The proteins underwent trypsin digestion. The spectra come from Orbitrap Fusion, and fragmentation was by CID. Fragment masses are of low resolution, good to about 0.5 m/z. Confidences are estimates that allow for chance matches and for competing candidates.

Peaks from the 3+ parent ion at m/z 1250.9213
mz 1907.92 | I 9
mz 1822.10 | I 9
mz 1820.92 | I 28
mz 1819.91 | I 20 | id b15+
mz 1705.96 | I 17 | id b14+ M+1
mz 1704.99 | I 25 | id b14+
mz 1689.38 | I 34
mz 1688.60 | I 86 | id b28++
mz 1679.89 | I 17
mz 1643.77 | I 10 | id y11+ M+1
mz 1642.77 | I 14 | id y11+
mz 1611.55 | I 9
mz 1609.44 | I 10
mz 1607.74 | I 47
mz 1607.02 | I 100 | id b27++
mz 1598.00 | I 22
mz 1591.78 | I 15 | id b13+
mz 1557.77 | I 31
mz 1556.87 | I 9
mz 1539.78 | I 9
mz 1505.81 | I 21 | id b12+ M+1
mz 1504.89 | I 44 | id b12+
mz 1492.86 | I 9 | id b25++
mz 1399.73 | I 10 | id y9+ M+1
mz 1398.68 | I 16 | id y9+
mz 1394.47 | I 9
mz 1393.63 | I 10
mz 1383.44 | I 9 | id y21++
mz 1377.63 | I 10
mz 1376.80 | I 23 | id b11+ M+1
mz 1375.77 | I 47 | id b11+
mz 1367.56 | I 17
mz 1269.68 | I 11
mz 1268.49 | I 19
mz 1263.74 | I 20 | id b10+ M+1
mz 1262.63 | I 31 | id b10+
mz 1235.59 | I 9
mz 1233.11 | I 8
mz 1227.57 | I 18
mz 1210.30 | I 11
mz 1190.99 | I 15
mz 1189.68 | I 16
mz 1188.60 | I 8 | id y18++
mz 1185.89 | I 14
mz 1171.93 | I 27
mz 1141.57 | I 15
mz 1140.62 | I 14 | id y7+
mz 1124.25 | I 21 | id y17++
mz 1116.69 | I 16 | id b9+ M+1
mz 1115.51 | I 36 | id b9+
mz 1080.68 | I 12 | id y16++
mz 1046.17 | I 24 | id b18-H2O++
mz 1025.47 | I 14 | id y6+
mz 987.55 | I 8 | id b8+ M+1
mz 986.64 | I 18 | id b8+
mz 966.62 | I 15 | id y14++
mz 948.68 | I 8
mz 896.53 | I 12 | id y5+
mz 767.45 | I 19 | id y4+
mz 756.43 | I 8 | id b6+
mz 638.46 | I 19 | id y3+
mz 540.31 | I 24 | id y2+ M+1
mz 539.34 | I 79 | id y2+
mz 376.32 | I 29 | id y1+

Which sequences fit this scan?
  [TMT6plex]-GLLGDATEEFIESLDSTTDEEEDEEEVYK[TMT6plex] (near certain)

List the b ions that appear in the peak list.
b6, b8, b9, b10, b11, b12, b13, b14, b15, b25, b27 and b28.

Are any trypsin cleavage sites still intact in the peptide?
No missed cleavages.